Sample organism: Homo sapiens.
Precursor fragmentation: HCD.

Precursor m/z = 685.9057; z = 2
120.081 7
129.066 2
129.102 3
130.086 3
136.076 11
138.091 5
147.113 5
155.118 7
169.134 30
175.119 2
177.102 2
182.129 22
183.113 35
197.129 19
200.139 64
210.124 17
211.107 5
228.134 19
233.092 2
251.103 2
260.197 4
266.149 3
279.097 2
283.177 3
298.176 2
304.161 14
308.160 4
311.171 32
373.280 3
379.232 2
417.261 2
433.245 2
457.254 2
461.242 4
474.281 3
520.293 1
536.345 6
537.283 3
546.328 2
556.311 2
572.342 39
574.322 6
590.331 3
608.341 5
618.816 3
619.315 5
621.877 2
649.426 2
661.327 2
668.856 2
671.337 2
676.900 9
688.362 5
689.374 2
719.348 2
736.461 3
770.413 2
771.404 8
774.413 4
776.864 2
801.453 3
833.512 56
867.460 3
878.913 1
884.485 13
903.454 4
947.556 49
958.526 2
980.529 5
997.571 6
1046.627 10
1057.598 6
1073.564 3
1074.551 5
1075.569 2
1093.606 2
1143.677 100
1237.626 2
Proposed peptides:
- QVPVNPSLYLIK 99%
Modifications: none
Elemental formula: C65H107N15O17
Monoisotopic mass: 1369.7969 Da
Precursor mass error: -0.1 ppm
Intensity explained: 71%
Backbone bonds with an ion: 11 of 11
Measured neutral mass: 1369.797 Da
Order not shown by the fragments: none
What each peak is: 147.113 y1, 260.197 y2, 373.280 y3, 536.345 y4, 649.426 y5, 736.461 y6, 833.512 y7, 417.261 y7++, 947.556 y8, 474.281 y8++, 1046.627 y9, 1143.677 y10, 572.342 y10++, 621.877 y11++, 228.134 b2, 129.102 y1-H2O, 130.086 y1-NH3, 210.124 b2-H2O, 211.107 b2-NH3, 308.160 b3-NH3, 520.293 b5-H2O, 980.529 b9-H2O, 1093.606 b10-H2O, 200.139 a2, 676.900 precursor-H2O++, 169.134 VP-CO internal, 197.129 VP internal, 298.176 PSL internal, 311.171 PVN internal, 461.242 PSLY internal, 574.322 PSLYL internal, 608.341 PVNPSL internal, 136.076 imm(Y)